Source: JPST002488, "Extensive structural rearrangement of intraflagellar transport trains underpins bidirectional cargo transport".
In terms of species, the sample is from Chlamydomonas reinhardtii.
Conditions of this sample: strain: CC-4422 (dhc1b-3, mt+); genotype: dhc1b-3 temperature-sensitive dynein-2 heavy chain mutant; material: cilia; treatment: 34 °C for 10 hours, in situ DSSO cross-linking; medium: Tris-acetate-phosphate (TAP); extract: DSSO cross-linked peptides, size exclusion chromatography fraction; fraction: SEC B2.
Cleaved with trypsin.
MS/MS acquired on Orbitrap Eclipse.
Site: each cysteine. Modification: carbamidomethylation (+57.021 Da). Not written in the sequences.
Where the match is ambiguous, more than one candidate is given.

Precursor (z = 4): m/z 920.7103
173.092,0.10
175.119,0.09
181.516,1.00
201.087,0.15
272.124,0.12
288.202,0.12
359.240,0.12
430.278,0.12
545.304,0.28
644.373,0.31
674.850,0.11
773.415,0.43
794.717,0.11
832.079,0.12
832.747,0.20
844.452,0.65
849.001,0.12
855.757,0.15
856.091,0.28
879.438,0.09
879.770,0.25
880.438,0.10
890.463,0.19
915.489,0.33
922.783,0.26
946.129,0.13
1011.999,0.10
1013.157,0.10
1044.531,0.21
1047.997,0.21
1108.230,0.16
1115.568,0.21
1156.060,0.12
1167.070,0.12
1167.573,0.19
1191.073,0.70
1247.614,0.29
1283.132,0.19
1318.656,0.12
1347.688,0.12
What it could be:
1) ATGEPVDLHSLAGVPAADAAHEEAALAAEAAEVDAALR [0.90]
Elemental formula: C157H251N45O57 | Theoretical neutral mass: 3678.8125 Da | Precursor error: -0.1 ppm | Intensity explained: 68% | Cleavages seen: 15 of 37 | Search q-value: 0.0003 | From protein: ADP-ribosylglycohydrolase (CHLRE_16g674700v5, A0A2K3CVH3) | Precursor neutral mass: 3678.812 Da
What each peak is: 173.09 b2; 175.12 y1; 201.09 internal-EA; 272.12 internal-EAA; 288.20 y2; 359.24 y3; 430.28 y4; 545.30 y5; 644.37 y6; 773.42 y7; 832.08 b26³⁺; 844.45 y8; 855.76 b27³⁺; 856.09 b27³⁺ M+1; 879.44 b28³⁺; 879.77 b28³⁺ M+1; 915.49 y9; 946.13 b30³⁺; 1044.53 y10; 1115.57 y11; 1167.07 y24²⁺; 1167.57 y24²⁺ M+1; 1191.07 b25²⁺; 1247.61 b26²⁺; 1283.13 b27²⁺; 1318.66 b28²⁺; 1347.69 b14